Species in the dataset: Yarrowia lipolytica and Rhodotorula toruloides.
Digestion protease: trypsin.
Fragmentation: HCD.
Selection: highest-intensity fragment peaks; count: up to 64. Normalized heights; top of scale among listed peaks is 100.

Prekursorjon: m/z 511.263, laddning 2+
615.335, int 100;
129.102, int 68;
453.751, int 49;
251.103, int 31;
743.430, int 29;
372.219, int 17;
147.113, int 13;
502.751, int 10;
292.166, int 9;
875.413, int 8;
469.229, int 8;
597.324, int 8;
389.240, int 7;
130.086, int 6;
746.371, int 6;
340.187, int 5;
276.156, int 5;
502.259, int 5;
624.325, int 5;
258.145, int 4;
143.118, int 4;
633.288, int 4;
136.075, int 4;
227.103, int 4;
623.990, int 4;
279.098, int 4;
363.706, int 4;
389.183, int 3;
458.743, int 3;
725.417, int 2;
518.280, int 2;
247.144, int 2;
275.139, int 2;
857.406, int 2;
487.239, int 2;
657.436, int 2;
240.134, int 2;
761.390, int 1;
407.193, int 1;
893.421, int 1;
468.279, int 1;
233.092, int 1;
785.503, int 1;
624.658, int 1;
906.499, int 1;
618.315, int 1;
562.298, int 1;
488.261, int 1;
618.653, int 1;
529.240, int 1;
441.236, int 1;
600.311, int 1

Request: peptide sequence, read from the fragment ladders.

The precursor at m/z 511.263, charge 2+, has a neutral mass of 1020.511 Da.

y ladder, read from the C-terminal end, beginning with water plus a proton (19.018):
y1 147.113: +128.095 = K
y2 276.156: +129.043 = E
y3 389.240: +113.084 = L/I
y4 518.280: +129.040 = E
y5 615.335: +97.055 = P
y6 743.430: +128.095 = K
y7 906.499: +163.069 = Y
Last y ion to whole peptide (MH+): 115.02 = D

Take a proton (1.007) as the start and read the b series from the N-terminus:
b2 279.098: +278.091 = a mass that would fit D + Y, or F + M, or M + M(+15.99)
b3 407.193: +128.095 = K
b5 633.288: +226.095 = a mass that would fit E + P
b6 746.371: +113.083 = L/I
b7 875.413: +129.042 = E
Interval from the last b ion to the full peptide (MH+ less H2O): 128.10 = K

The matched peptide reads DYKPELEK and has a calculated mass of 1020.513 Da. The steps do not tell L from I, so the letters chosen there are not shown by the ladders.

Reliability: 0.99
Annotation:
y(1)-H2O	129.10
y(1)-NH3	130.09
imm. Y	136.08
y(1)	147.11
internal PE	227.10
a(2)	251.10
y(2)-H2O	258.15
y(2)	276.16
b(2)	279.10
internal YK	292.17
internal PEL	340.19
y(6)-NH3++	363.71
y(6)++	372.22
b(3)-H2O	389.18
y(3)	389.24
b(3)	407.19
y(7)++	453.75
internal KPEL	468.28
internal PELE	469.23
p-H2O++	502.26
p-NH3++	502.75
y(4)	518.28
y(5)-H2O	597.32
y(5)	615.34
b(5)	633.29
y(6)-H2O	725.42
y(6)	743.43
b(6)	746.37
b(7)-H2O	857.41
b(7)	875.41
y(7)	906.50